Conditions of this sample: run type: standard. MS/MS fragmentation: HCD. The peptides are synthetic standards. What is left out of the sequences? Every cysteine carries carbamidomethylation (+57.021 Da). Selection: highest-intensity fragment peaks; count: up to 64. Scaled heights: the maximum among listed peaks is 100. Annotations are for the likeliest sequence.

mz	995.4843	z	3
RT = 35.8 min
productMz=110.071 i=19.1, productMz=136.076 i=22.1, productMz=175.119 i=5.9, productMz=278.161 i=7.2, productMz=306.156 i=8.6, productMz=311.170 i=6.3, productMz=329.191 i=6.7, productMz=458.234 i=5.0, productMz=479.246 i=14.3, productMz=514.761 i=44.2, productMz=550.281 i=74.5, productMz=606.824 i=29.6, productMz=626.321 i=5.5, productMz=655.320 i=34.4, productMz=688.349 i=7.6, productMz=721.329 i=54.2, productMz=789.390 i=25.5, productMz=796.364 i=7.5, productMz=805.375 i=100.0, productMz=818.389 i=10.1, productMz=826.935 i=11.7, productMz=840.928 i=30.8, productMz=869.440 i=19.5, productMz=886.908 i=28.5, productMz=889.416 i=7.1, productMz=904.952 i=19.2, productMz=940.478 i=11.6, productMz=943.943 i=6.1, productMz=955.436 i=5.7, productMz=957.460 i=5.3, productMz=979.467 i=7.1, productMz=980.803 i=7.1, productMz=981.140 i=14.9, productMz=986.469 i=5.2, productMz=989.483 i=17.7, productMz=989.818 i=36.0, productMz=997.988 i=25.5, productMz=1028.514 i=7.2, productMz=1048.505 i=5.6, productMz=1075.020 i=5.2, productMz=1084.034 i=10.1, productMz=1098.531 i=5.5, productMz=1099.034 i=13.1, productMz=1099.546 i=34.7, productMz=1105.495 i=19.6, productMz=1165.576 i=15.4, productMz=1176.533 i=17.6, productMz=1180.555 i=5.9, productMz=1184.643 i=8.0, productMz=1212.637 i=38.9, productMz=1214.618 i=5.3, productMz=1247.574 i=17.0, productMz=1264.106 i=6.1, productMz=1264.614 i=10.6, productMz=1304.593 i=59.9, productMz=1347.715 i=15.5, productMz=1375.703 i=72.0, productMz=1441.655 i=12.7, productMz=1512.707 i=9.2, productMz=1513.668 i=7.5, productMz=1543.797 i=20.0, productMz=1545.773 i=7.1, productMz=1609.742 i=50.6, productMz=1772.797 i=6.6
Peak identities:
ion	m/z
y(1)	175.119
y(5)	655.320
y(6)	818.389
y(7)	889.416
y(9)	1105.495
y(10)	1176.533
y(11)	1247.574
y(12)	1304.593
y(13)	1441.655
y(13)++	721.329
y(14)	1512.707
y(15)	1609.742
y(15)++	805.375
y(16)	1772.797
y(16)++	886.908
y(21)++	1098.531
y(24)++	1264.106
b(3)	329.191
b(4)	458.234
b(6)	626.321
b(7)	789.390
b(9)++	479.246
b(10)	1028.514
b(10)++	514.761
b(11)	1099.546
b(11)++	550.281
b(12)	1212.637
b(12)++	606.824
b(13)	1375.703
b(13)++	688.349
b(15)	1543.797
b(16)++	840.928
b(17)++	869.440
b(18)++	904.952
b(19)++	940.478
b(20)++	997.988
b(21)++	1048.505
b(22)++	1084.034
b(23)++	1165.576
y(15)-H2O++	796.364
b(22)-H2O++	1075.020
a(12)	1184.643
a(13)	1347.715
p-H2O+++	989.483
p-NH3+++	989.818
internal PAH	306.156
internal PAAA	311.170
imm. H	110.071
imm. Y	136.076
y(21)++ M+1	1099.034
y(24)++ M+1	1264.614
Peptide call: TAREPAYPAAALYPAHGAADTAYPYGYR - secure, 99%
Calculated mass: 2983.4253 Da
Precursor error: +1.9 ppm
Backbone bonds with an ion: 20 of 27
Observed mass: 2983.431 Da